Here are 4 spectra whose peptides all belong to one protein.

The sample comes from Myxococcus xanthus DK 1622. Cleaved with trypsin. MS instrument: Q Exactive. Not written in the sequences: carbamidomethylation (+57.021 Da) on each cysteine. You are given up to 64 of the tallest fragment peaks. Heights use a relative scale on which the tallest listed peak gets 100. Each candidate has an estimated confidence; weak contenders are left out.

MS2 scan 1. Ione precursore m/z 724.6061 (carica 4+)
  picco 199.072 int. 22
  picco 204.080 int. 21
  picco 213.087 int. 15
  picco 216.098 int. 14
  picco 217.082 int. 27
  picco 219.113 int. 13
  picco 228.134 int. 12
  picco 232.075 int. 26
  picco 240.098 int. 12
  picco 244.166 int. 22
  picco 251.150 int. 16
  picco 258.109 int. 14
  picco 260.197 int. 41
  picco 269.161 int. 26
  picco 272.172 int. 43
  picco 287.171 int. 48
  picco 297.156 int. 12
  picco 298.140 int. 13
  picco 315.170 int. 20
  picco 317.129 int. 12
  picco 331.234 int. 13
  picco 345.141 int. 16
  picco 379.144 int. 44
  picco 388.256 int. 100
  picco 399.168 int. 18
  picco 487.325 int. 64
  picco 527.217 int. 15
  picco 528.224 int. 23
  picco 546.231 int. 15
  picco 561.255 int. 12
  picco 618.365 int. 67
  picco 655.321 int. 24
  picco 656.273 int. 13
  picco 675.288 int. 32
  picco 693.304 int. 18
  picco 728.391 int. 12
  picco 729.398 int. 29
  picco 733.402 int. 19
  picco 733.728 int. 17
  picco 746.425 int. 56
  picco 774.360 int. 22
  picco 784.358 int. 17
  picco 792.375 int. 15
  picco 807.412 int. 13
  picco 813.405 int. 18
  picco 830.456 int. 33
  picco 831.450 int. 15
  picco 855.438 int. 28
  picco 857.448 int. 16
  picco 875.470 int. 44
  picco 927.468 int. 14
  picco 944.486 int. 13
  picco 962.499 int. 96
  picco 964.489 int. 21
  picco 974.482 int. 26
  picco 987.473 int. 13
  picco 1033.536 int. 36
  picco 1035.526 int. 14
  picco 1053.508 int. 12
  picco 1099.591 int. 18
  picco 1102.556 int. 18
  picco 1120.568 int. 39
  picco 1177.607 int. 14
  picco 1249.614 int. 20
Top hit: GTGVCAFVTVKPDWQESASEQMVGALK
Estimated confidence: 0.99
Annotated peaks: internal-ES-H2O = 199.072 | internal-CA-CO = 204.080 | internal-PD = 213.087 | b(3) = 216.098 | internal-ES = 217.082 | internal-AF = 219.113 | internal-VGA = 228.134 | internal-CA = 232.075 | internal-QE-H2O = 240.098 | y(5)^2+ = 244.166 | internal-QE = 258.109 | y(2) = 260.197 | a(4) = 287.171 | b(4)-H2O = 297.156 | b(4) = 315.170 | internal-GVC = 317.129 | y(3) = 331.234 | internal-QES = 345.141 | internal-CAF = 379.144 | y(4) = 388.256 | internal-PDW = 399.168 | y(5) = 487.325 | b(6)-H2O = 528.224 | b(6) = 546.231 | y(6) = 618.365 | b(7)-H2O = 675.288 | b(7) = 693.304 | y(7)-NH3 = 729.398 | y(7) = 746.425 | b(8)-H2O = 774.360 | b(8) = 792.375 | y(8) = 875.470 | y(9)-H2O = 944.486 | y(9) = 962.499 | b(10)-H2O = 974.482 | y(10) = 1033.536 | y(12) = 1249.614

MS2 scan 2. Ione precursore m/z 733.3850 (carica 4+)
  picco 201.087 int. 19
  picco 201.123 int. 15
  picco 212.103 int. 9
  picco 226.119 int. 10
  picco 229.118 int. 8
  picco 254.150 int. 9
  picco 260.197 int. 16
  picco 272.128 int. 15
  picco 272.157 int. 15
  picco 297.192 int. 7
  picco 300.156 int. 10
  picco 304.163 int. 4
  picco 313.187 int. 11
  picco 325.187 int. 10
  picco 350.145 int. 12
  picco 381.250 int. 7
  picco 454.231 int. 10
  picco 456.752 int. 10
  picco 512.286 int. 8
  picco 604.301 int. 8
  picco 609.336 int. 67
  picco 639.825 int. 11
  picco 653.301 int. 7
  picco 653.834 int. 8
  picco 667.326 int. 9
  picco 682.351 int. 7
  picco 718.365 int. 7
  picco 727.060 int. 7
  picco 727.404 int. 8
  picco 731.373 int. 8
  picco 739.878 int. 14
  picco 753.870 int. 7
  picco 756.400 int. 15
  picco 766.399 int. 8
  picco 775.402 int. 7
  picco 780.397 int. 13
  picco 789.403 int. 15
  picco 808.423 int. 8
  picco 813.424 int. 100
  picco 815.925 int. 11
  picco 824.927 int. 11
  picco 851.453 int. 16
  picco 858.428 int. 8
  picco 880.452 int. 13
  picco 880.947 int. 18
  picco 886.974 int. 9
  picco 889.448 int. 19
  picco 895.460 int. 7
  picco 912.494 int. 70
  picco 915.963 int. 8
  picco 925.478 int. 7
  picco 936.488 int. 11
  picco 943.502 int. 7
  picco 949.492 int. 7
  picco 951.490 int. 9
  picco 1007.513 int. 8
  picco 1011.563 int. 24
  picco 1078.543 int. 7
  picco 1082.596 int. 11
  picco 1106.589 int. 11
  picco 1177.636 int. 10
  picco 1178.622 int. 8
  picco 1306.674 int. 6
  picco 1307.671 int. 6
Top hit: LGTAEVESALVAHEAVAEAAVVGFPHDLK
Estimated confidence: 0.99
Annotated peaks: internal-AE = 201.087 | internal-EV-CO = 201.123 | internal-EV = 229.118 | b(3)-H2O = 254.150 | y(2) = 260.197 | b(3) = 272.157 | internal-AEV = 300.156 | internal-VGF = 304.163 | b(4)-H2O = 325.187 | internal-PHD = 350.145 | b(5)-H2O = 454.231 | y(8)^2+ = 456.752 | y(4) = 512.286 | y(5) = 609.336 | b(7)-H2O = 682.351 | b(15)^2+ = 739.878 | y(6) = 756.400 | b(16)-H2O^2+ = 780.397 | b(16)^2+ = 789.403 | y(7) = 813.424 | b(17)-H2O^2+ = 815.925 | b(17)^2+ = 824.927 | b(9) = 858.428 | b(18)-H2O^2+ = 880.452 | b(18)-H2O^2+ iso1 = 880.947 | b(18)^2+ = 889.448 | y(17)^2+ = 895.460 | y(8) = 912.494 | b(19)-H2O^2+ = 915.963 | b(20)-H2O^2+ = 951.490 | y(9) = 1011.563 | y(10) = 1082.596

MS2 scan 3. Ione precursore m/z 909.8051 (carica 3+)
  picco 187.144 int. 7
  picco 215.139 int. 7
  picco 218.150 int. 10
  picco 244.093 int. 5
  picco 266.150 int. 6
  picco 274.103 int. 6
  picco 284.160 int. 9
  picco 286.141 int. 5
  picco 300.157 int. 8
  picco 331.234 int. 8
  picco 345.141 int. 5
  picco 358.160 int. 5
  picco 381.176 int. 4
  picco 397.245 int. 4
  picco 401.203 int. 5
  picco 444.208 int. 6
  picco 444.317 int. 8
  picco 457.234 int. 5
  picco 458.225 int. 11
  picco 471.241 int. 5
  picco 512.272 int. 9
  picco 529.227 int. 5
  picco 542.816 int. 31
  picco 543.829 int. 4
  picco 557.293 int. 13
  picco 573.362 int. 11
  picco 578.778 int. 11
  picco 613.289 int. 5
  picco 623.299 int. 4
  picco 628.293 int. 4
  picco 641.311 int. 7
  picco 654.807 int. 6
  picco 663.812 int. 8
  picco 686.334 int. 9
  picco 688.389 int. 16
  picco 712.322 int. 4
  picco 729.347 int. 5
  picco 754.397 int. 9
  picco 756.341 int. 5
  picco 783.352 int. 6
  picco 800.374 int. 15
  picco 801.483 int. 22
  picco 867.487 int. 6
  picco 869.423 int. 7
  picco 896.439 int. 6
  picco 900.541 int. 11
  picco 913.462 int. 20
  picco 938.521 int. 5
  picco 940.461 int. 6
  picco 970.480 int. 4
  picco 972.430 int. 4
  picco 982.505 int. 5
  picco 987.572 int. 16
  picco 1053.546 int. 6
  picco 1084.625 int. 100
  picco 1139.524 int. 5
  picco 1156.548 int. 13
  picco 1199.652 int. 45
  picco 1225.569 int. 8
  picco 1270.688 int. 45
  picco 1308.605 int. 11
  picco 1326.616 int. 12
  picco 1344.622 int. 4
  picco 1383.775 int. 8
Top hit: IASGEVENLGDASTLADPSVLDELLAK
Estimated confidence: 0.99
Annotated peaks: internal-TL-CO = 187.144 | internal-TL = 215.139 | y(2) = 218.150 | internal-EN = 244.093 | internal-PSV-H2O = 266.150 | internal-SGE = 274.103 | internal-PSV = 284.160 | internal-GEV = 286.141 | internal-LAD = 300.157 | y(3) = 331.234 | internal-ASGE = 345.141 | internal-EVE = 358.160 | internal-PSVL = 397.245 | internal-TLAD = 401.203 | y(4) = 444.317 | b(5) = 458.225 | internal-PSVLD = 512.272 | y(10)^2+ = 542.816 | b(6) = 557.293 | y(5) = 573.362 | internal-PSVLDE = 641.311 | b(7) = 686.334 | y(6) = 688.389 | b(8)-NH3 = 783.352 | b(8) = 800.374 | b(9)-NH3 = 896.439 | y(8) = 900.541 | b(9) = 913.462 | b(10) = 970.480 | y(9) = 987.572 | y(10) = 1084.625 | b(12)-NH3 = 1139.524 | b(12) = 1156.548 | y(11) = 1199.652 | b(13)-H2O = 1225.569 | y(12) = 1270.688 | b(14)-H2O = 1326.616 | b(14) = 1344.622 | y(13) = 1383.775

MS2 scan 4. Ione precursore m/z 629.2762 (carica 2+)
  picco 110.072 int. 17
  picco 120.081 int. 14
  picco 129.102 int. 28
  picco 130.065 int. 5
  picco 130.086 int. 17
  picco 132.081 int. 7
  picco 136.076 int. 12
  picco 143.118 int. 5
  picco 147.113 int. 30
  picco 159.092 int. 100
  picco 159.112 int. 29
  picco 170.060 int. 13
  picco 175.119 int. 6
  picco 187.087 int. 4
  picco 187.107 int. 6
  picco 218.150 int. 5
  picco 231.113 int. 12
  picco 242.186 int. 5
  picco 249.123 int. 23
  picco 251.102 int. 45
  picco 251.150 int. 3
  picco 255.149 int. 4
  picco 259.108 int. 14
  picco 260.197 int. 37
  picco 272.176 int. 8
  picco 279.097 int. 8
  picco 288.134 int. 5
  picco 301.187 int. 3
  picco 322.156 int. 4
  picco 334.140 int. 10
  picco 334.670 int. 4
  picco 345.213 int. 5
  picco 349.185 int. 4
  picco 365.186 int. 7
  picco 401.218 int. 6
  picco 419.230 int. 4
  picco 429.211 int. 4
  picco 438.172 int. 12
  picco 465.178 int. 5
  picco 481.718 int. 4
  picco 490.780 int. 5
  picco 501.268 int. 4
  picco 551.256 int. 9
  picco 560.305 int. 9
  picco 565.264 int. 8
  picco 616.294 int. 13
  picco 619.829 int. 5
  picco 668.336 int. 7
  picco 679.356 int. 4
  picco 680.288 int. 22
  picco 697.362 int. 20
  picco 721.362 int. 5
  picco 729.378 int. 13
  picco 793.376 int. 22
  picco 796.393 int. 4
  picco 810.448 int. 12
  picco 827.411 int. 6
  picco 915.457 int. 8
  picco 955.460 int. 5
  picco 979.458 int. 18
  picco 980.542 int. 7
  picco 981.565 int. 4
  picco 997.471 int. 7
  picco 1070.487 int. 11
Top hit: DYWLDAEM[Oxidation]AK
Estimated confidence: 0.99
Annotated peaks: y(1)-H2O = 129.102 | y(1)-NH3 = 130.086 | immonium Y = 136.076 | y(1) = 147.113 | immonium W = 159.092 | y(2) = 218.150 | a(2) = 251.102 | b(2) = 279.097 | y(3)-CH4SO = 301.187 | y(3) = 365.186 | b(3) = 465.178 | y(8)-NH3^2+ = 481.718 | y(5)-CH4SO = 501.268 | y(5) = 565.264 | y(6)-CH4SO = 616.294 | y(6) = 680.288 | y(7)-CH4SO = 729.378 | y(7) = 793.376 | y(8)-CH4SO = 915.457 | y(8) = 979.458
Another precursor seems to contribute: EFGLLHNADLK (2+), giving y(2) = 260.197 | b(3) = 334.140 | b(5) = 560.305 | b(6) = 697.362 | y(7) = 810.448 | b(9) = 997.471

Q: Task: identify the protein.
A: Acetyl-coenzyme A synthetase (acsA, Q1D030).

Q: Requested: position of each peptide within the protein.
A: DYWLDAEMAK (233-242), LGTAEVESALVAHEAVAEAAVVGFPHDLK (527-555), GTGVCAFVTVKPDWQESASEQMVGALK (556-582), IASGEVENLGDASTLADPSVLDELLAK (620-646).

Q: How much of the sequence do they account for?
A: Out of 654 residues, 93; that is 14%.